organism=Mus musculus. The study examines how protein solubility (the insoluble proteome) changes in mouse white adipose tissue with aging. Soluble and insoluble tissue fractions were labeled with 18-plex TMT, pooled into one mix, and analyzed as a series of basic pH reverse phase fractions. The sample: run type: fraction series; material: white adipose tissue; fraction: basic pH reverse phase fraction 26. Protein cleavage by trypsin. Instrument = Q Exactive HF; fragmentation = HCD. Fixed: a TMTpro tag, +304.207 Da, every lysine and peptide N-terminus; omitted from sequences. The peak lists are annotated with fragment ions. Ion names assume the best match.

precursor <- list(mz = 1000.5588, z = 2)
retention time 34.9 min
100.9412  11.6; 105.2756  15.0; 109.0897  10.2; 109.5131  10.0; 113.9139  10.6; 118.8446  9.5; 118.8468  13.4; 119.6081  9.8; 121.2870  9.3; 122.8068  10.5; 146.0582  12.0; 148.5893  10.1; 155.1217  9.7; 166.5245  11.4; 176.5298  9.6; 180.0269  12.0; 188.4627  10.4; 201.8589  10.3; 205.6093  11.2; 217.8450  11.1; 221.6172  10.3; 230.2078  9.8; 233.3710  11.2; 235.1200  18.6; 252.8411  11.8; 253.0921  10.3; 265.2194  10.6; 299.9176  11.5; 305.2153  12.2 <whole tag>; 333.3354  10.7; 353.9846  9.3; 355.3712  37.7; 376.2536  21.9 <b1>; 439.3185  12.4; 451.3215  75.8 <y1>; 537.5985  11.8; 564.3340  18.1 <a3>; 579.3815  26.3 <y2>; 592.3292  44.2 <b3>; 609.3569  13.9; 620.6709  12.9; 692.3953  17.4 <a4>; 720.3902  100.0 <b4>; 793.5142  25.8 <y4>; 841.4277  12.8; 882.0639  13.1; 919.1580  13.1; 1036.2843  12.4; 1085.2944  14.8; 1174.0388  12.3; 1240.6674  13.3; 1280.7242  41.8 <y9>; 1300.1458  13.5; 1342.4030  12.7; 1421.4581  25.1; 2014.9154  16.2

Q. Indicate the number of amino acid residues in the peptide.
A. It has 13 residues.

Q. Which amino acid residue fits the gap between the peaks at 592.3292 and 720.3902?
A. The observed gap, 128.0610, agrees with the residue mass of glutamine (Q), 128.0586.

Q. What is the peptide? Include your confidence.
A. ASEQPAGFDTLQK, very strong, 99%

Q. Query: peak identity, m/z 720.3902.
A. The ion b4 gives the peak at m/z 720.3902; it corresponds to the first 4 residues (ASEQ), charge 1+.